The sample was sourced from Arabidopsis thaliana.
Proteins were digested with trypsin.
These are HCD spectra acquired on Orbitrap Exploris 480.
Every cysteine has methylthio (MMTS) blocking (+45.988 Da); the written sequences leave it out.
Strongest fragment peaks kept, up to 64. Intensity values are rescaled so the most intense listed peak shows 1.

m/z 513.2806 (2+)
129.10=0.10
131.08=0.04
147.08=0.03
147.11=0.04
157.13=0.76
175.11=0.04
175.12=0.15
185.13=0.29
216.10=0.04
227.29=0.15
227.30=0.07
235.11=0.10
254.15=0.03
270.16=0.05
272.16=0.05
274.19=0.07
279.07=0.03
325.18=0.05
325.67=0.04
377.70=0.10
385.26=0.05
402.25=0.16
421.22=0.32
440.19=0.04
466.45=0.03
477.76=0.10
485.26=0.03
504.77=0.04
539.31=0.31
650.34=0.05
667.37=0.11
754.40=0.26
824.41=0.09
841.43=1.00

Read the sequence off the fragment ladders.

With a charge of 2+, the precursor at m/z 513.2806 amounts to 1024.547 Da as a neutral molecule.

Series: y; read from: C-terminus; start: water plus a proton (19.018):
y1 175.12: +156.10 = R
y2 274.19: +99.07 = V
y3 402.25: +128.06 = Q
y4 539.31: +137.06 = H
y5 667.37: +128.06 = Q
y6 754.40: +87.03 = S
y7 841.43: +87.03 = S
Remaining mass between the last y ion and MH+: 184.12 = a gap that may be A + L/I (this step gives no order)

b ions read from the N-terminal end; the starting point is a proton (1.007):
b2 185.13: +184.12 = a gap that may be A + L/I (this step gives no order)
b3 272.16: +87.03 = S

The steps fix {184.12}SSQHQVR, where a mass stands for residues that they leave open.

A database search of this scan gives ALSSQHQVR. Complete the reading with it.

184.12: AL, 184.121 by calculation
Its calculated mass is 1024.541 Da, and the precursor gives 1024.547.

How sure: very likely
Fragment ions: 175.12 [y(1)], 274.19 [y(2)], 402.25 [y(3)], 539.31 [y(4)], 270.16 [y(4)^2+], 667.37 [y(5)], 754.40 [y(6)], 377.70 [y(6)^2+], 841.43 [y(7)], 421.22 [y(7)^2+], 477.76 [y(8)^2+], 185.13 [b(2)], 272.16 [b(3)], 650.34 [y(5)-NH3], 325.67 [y(5)-NH3^2+], 824.41 [y(7)-NH3], 254.15 [b(3)-H2O], 157.13 [a(2)], 504.77 [prec-NH3^2+], 216.10 [int SQ], 440.19 [int SSQH]